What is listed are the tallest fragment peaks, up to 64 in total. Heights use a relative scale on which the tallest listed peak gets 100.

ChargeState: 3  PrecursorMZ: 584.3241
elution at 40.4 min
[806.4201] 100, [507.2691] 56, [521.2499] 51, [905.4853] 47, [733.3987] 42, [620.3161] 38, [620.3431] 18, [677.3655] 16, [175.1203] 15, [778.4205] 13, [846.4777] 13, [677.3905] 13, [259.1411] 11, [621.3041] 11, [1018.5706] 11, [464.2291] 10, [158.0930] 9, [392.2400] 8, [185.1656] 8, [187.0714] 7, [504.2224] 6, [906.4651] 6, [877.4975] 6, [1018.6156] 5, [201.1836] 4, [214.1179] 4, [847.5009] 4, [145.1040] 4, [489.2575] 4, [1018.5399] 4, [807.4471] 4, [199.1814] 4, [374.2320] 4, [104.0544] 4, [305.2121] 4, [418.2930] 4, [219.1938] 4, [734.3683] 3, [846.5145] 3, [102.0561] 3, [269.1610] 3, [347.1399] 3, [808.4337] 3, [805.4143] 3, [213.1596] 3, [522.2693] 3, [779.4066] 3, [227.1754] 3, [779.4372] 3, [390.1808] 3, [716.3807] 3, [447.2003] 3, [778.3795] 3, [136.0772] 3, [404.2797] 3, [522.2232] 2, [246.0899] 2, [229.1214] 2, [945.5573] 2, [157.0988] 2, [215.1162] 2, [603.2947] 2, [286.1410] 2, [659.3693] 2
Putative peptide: [+304.2054]-SDIGEVILVGGMTR (confident)
Mods: an iTRAQ 8-plex tag on the N-terminus; Chemical formula: C68[13C]7H131N20[15N]O24S; Theoretical neutral mass: 1749.9602 Da; Share of listed intensity explained: 80%; Protein match: Stress-70 protein, mitochondrial (HSPA9, A0ABI7Z9Y6); Protein positions: 378-391; Taxon: Felis catus; Neutral mass: 1749.950 Da; Stretches of unproven order: I3-G4, G11-T13
Identified fragments:
806.4201	b5
507.2691	b2
521.2499	y5
905.4853	b6
733.3987	y7
620.3161	y6
677.3655	b4
175.1203	y1
778.4205	a5
846.4777	y8
259.1411	y2-NH3
1018.5706	b7
464.2291	y4
158.0930	y1-NH3
392.2400	b1
185.1656	internal VI-CO
187.0714	internal GE
504.2224	y5-NH3
214.1179	internal VGG
489.2575	b2-H2O
199.1814	internal IL-CO
104.0544	Imm-M
305.2121	tag ion
102.0561	Imm-E
347.1399	internal GGMT
213.1596	internal VI
227.1754	internal IL
390.1808	y3-NH3
716.3807	y7-NH3
447.2003	y4-NH3
246.0899	internal GGM
945.5573	y9
603.2947	y6-NH3
286.1410	internal DIG
659.3693	b4-H2O

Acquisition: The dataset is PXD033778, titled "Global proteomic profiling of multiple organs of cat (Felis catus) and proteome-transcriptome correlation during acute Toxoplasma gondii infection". Organism(s): Felis catus. Sample details: time: 7 days post-infection. The proteins had been digested by trypsin. MS used: TripleTOF 5600.